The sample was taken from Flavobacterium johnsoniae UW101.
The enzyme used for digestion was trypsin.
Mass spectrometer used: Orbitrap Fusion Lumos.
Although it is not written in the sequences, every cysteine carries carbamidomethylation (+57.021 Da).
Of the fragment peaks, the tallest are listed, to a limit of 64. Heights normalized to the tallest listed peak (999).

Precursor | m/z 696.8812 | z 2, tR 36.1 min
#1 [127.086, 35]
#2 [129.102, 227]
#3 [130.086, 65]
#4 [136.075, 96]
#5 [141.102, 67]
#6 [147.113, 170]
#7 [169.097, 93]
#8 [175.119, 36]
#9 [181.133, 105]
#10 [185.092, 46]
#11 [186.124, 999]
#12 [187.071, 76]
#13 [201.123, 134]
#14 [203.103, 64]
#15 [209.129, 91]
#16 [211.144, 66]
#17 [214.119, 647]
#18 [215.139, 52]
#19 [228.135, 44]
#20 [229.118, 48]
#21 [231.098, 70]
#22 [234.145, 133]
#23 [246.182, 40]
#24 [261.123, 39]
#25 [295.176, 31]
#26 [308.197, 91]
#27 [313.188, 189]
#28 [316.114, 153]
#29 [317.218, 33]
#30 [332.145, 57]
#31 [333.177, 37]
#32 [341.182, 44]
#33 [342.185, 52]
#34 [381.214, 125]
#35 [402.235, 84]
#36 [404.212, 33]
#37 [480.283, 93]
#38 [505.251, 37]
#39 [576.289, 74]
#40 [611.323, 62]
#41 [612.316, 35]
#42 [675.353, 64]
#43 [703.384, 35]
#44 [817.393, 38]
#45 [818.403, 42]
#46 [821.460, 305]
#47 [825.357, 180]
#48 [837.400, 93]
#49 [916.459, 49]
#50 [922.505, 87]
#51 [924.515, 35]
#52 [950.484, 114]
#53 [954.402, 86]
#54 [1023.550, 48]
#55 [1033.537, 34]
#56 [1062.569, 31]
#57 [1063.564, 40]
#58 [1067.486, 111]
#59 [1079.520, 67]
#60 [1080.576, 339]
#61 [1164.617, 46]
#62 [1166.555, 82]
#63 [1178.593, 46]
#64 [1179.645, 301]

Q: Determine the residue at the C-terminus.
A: K, that is, lysine.

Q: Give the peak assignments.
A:
ion	m/z
y1 +K	147.113
y2 +V	246.182
y3 +A	317.218
y4 +Y	480.283
y5 +M	611.323
y7 +PL	821.460
y8 +T	922.505
y9 +T	1023.550
y10 +G	1080.576
y11 +V	1179.645
b2 +NV	214.119
b3 +V	313.188
y1-H2O	129.102
y1-NH3	130.086
y10-H2O	1062.569
b3-H2O	295.176
a2	186.124
int. TT-H2O	185.092
int. TT	203.103
int. PL	211.144
int. PLM	342.185
int. PLMY	505.251
int. PLMYA	576.289
int. PLMYAV	675.353
Imm-Y	136.075
y10-H2O iso1	1063.564

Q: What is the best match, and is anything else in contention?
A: NVVGTTPLMYAVK
Estimated confidence: firm, 99%
Runners-up: -

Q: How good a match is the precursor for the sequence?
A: The deviation from the calculated m/z of 696.8814 is -0.3 ppm.

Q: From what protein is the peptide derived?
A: Ankyrin (Fjoh_0897, A5FLI9), residues 182 to 194.